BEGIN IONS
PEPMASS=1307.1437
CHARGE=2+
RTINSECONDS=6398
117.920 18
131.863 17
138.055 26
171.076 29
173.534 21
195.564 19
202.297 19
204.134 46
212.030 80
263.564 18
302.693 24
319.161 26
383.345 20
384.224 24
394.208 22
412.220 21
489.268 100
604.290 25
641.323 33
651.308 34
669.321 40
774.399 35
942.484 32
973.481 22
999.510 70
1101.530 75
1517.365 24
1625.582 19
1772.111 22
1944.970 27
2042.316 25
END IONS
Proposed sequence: GPSGLP[Oxidation]GSP[Oxidation]GPP[Oxidation]GPP[Oxidation]GIQGPAGLDGLDGK [30%]
Ion assignments:
171.08: P[Oxidation]G internal
204.13: y2
319.16: y3
384.22: a5
394.21: b5-H2O
412.22: b5
489.27: y5
604.29: y6
641.32: a8
651.31: b8-H2O
669.32: b8
774.40: y8
942.48: y10
999.51: y11
1101.53: y24++
1944.97: y21

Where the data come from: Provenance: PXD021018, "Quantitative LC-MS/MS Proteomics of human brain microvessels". The sample was taken from Homo sapiens. Digestion of the proteins employed trypsin. Instrument and fragmentation method: Q Exactive HF, HCD.